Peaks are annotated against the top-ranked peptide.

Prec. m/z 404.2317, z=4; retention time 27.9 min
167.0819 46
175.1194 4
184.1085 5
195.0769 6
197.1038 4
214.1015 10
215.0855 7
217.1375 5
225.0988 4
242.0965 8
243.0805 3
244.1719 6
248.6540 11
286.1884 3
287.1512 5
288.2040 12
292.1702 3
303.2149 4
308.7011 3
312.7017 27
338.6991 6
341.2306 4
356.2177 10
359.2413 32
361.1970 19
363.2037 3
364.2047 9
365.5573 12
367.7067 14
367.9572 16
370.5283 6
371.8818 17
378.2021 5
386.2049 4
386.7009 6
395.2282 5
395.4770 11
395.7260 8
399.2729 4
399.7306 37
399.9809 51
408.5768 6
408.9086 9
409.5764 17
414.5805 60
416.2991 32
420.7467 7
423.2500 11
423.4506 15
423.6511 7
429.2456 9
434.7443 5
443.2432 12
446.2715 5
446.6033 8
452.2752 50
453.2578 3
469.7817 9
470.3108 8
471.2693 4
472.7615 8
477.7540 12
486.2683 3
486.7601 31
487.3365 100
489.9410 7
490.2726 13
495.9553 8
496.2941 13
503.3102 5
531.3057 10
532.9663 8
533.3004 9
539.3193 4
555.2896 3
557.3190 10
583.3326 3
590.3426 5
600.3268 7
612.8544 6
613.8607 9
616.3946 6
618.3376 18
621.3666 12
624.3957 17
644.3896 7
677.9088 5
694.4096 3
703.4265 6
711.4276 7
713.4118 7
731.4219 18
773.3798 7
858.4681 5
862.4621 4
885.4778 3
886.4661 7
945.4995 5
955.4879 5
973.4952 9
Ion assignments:
303.21 y2 +RK
416.30 y3 +L
487.34 y4 +A
244.17 y4(2+)
624.40 y5 +H
312.70 y5(2+)
711.43 y6 +S
356.22 y6(2+)
469.78 y9(2+) +GGL
365.56 y10(3+) +R
621.37 y11(2+) +F
414.58 y11(3+)
677.91 y12(2+) +I
452.28 y12(3+)
495.96 y13(3+) +M
489.94 b13(3+)
286.19 y2-NH3
399.27 y3-NH3
470.31 y4-NH3
539.32 y10-NH3(2+)
612.85 y11-NH3(2+)
242.10 b2-H2O
243.08 b2-NH3
773.38 b7-NH3
386.70 b7-H2O(2+)
885.48 b8-H2O
886.47 b8-NH3
443.24 b8-H2O(2+)
973.50 b9-NH3
486.76 b9-H2O(2+)
555.29 b10-H2O(2+)
399.73 prec-H2O(4+)
399.98 prec-NH3(4+)
197.10 internal SH-CO
225.10 internal SH
341.23 internal ALR
361.20 internal FRG
496.29 y13(3+)+i
Matches:
1. QMIFRGGLSHALRK - near certain, 99%
Modifications: none; Chemical formula: C71H120N24O17S; Theoretical neutral mass: 1612.8984 Da; Precursor error: -0.4 ppm; Intensity explained: 53%; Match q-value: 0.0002; Protein match: TBC1 domain family member 15 (TBC1D15, Q8TC07); Position in protein: 340-353; Taxon: Homo sapiens; Order not fixed by the main ion series: G6-L8

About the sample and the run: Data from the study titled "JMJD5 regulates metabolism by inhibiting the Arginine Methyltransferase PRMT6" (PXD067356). The study covers Homo sapiens and Mus musculus. The protease here was trypsin. The instrument in this experiment was Orbitrap Fusion Lumos; ions were fragmented by HCD.